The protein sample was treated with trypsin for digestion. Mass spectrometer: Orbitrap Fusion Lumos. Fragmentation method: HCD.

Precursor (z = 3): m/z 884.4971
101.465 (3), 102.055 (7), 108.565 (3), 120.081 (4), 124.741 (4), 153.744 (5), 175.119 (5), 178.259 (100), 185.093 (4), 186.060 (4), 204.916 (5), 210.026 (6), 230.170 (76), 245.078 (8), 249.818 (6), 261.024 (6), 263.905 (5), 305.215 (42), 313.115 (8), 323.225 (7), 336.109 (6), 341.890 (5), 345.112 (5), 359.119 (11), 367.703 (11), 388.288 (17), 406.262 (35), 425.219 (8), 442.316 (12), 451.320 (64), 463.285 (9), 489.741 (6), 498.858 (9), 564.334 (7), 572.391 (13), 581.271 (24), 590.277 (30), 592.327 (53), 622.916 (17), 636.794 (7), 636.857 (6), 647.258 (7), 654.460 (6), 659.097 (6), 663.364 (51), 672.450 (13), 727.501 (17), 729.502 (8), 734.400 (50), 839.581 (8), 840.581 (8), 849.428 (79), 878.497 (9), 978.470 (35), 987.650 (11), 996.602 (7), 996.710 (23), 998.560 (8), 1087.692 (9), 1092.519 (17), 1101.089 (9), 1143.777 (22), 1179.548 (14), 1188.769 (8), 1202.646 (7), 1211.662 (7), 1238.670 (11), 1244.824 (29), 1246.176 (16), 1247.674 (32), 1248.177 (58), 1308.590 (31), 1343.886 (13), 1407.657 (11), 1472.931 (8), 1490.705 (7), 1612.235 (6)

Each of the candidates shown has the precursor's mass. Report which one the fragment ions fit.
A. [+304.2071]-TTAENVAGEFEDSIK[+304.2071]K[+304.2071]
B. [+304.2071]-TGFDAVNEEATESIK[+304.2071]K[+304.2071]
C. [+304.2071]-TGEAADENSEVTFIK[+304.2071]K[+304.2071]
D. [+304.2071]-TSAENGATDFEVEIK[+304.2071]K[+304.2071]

Best fit: C
b and y ions with a match: 6 for A, 7 for B, 23 for C and 7 for D.

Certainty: confident
Assignments: 102.06 = immonium E, 120.08 = immonium F, 245.08 = int DE, 305.22 = whole tag, 359.12 = int DEN, 406.26 = b1, 442.32 = y2²⁺, 451.32 = y1, 463.29 = b2, 498.86 = y3²⁺, 564.33 = a3, 572.39 = y4²⁺, 592.33 = b3, 622.92 = y5²⁺, 663.36 = b4, 672.45 = y6²⁺, 734.40 = b5, 849.43 = b6, 878.50 = precursor-H2O³⁺, 978.47 = b7, 996.71 = y3, 1092.52 = b8, 1101.09 = b15²⁺, 1143.78 = y4, 1179.55 = b9, 1244.82 = y5, 1308.59 = b10, 1343.89 = y6, 1407.66 = b11, 1472.93 = y7, 1490.71 = b12-H2O